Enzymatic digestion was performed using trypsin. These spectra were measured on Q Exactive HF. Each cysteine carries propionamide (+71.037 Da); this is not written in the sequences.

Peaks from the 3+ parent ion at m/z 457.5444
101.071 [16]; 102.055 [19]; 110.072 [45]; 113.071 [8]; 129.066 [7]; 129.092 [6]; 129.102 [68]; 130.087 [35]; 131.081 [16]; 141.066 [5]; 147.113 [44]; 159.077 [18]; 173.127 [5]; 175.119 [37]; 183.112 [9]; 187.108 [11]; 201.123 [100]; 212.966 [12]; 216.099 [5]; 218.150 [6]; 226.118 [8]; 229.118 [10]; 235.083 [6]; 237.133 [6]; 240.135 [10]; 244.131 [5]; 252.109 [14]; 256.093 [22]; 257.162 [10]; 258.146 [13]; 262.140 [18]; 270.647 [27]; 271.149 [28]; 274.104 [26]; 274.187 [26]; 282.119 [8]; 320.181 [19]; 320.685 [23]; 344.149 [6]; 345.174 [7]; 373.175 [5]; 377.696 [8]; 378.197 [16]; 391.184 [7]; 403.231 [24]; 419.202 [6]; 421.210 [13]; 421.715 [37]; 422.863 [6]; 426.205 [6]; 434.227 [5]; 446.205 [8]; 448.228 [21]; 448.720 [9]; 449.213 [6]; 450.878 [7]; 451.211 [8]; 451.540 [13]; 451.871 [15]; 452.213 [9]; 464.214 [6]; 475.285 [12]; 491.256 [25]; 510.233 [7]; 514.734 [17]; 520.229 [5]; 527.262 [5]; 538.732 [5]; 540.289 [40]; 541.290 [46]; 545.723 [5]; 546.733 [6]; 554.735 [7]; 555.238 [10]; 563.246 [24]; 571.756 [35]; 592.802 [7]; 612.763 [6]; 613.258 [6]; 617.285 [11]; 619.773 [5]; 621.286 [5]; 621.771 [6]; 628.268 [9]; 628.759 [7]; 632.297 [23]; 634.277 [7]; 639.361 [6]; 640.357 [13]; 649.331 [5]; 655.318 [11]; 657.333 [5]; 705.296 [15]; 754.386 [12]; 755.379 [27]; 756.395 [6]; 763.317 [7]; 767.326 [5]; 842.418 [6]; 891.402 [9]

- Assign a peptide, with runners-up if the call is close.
  DLNHKENEEDK, almost certain

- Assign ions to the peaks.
  147.113: y1+, 262.140: y2+, 391.184: y3+, 520.229: y4+, 634.277: y5+, 763.317: y6+, 891.402: y7+, 446.205: y7++, 514.734: y8++, 571.756: y9++, 419.202: y10+++, 229.118: b2+, 426.205: b7++, 555.238: b9++, 612.763: b10++, 129.102: y1-H2O+, 130.087: y1-NH3+, 244.131: y2-H2O+, 373.175: y3-H2O+, 563.246: y9-NH3++, 546.733: b9-NH3++, 201.123: a2+, 451.540: parent-H2O+++, 451.871: parent-NH3+++, 102.055: imm E, 110.072: imm H